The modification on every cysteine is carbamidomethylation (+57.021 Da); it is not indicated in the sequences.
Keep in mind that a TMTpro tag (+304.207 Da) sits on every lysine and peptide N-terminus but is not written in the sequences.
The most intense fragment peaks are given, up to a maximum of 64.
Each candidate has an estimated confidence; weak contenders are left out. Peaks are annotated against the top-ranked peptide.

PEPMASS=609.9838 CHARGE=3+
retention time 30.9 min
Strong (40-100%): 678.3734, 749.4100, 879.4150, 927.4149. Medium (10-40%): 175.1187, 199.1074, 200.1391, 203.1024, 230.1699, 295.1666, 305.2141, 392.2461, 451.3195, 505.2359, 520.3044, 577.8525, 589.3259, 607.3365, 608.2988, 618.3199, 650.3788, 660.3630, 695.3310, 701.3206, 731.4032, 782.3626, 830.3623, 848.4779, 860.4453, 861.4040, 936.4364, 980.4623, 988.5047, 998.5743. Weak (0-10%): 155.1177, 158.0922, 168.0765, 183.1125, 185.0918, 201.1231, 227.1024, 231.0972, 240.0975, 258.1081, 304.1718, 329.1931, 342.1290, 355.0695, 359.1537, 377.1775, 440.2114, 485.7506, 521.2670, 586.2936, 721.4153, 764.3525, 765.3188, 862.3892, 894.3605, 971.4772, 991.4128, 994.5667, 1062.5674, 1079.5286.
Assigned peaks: y1 = 175.1187, y5 = 521.2670, y6 = 608.2988, y7 = 695.3310, y8 = 782.3626, y9 = 879.4150, y9++ = 440.2114, y10 = 980.4623, y11 = 1079.5286, b1 = 392.2461, b2 = 520.3044, b3 = 607.3365, b4 = 678.3734, b5 = 749.4100, b6 = 848.4779, y1-NH3 = 158.0922, y8-H2O = 764.3525, y9-H2O = 861.4040, y9-NH3 = 862.3892, b3-H2O = 589.3259, b4-H2O = 660.3630, b5-H2O = 731.4032, a4 = 650.3788, a5 = 721.4153, internal-VT-H2O = 183.1125, internal-PS = 185.0918, internal-TP = 199.1074, internal-VT = 201.1231, internal-PSSS = 359.1537, cleaved tag = 305.2141
Proposed sequence: SQSAAVTPSSSTSSAR
Posterior probability: 99%
Modified residues: only the fixed ones; Elemental formula: C67[13C]7H127N21[15N]2O30; Theoretical neutral mass: 1826.9295 Da; Share of listed intensity explained: 57%

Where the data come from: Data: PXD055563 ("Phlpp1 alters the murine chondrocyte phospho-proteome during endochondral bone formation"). The sample is from Mus musculus. Conditions of this sample: material: chondrocytes; extract: total protein (unenriched); fraction: 06. Digestion was done with trypsin. For these measurements the instrument was Orbitrap Fusion Lumos.